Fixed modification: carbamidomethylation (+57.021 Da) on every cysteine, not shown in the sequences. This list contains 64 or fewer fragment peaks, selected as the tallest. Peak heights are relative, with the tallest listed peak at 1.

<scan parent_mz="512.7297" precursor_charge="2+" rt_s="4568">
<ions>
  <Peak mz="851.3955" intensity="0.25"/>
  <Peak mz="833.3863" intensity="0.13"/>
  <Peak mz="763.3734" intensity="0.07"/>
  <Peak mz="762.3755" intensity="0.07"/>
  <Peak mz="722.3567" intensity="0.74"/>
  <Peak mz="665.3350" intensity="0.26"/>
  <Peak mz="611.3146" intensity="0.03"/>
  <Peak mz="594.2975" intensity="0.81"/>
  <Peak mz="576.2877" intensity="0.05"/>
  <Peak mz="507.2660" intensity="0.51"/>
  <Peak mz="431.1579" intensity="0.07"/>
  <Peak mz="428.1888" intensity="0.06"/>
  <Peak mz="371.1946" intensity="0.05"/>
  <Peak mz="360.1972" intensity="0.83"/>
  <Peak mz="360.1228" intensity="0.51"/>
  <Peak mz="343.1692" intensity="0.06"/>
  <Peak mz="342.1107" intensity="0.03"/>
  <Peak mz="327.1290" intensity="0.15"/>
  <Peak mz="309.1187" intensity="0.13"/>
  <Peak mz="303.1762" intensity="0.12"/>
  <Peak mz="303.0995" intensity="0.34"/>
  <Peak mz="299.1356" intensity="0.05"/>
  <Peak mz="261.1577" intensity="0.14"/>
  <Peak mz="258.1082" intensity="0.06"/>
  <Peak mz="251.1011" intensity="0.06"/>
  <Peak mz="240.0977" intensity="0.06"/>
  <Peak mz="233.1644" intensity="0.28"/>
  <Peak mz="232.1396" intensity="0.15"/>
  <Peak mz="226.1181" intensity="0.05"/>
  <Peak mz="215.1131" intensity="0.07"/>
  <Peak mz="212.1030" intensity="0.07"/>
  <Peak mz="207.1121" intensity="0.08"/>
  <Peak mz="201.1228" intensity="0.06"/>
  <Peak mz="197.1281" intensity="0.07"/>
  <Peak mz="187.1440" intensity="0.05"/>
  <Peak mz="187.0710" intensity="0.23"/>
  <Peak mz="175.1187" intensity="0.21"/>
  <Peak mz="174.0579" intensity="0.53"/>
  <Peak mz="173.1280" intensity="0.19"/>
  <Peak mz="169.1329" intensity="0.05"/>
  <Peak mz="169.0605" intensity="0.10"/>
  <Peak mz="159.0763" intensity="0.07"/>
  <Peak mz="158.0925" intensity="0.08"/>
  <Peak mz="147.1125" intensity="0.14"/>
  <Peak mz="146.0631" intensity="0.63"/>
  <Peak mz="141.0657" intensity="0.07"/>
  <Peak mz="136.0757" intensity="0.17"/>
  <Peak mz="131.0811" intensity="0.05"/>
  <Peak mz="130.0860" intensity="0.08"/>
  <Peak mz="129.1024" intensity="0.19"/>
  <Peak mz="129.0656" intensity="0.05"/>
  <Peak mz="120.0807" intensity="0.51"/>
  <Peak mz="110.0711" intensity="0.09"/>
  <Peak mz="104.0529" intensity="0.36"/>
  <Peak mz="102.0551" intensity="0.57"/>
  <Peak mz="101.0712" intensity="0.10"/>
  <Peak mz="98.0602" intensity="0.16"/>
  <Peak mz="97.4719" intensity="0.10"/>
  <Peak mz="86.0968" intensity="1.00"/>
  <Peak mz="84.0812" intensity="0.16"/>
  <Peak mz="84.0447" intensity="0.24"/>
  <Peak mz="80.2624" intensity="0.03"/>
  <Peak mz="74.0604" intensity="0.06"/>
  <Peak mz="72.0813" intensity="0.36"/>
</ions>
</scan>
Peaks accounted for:
m/z 175.12: y1+
m/z 232.14: y2+
m/z 303.18: y3+
m/z 360.20: y4+
m/z 507.27: y5+
m/z 594.30: y6+
m/z 665.34: y7+
m/z 722.36: y8+
m/z 851.40: y9+
m/z 174.06: b1+
m/z 303.10: b2+
m/z 360.12: b3+
m/z 431.16: b4+
m/z 158.09: y1-NH3+
m/z 215.11: y2-NH3+
m/z 343.17: y4-NH3+
m/z 576.29: y6-H2O+
m/z 833.39: y9-H2O+
m/z 342.11: b3-H2O+
m/z 146.06: a1+
m/z 101.07: internal GA-CO
m/z 129.07: internal GA
m/z 131.08: internal AS-CO
m/z 141.07: internal AS-H2O
m/z 159.08: internal AS
m/z 169.06: internal EG-H2O
m/z 187.07: internal EG
m/z 240.10: internal EGA-H2O
m/z 258.11: internal EGA
m/z 84.04: imm. E-H2O
m/z 102.06: imm. E
m/z 104.05: imm. M
m/z 120.08: imm. F
Proposed peptide: [Acetyl]-MEGASFGAGR (confident, 99%)
Calculated mass: 1023.4444 Da | Share of listed intensity explained: 68% | Bonds covered: 9 of 9 | Precursor neutral mass: 1023.445 Da

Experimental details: The sample comes from Mus musculus. Digestion: trypsin. Instrument: Q Exactive Plus; fragmentation: HCD.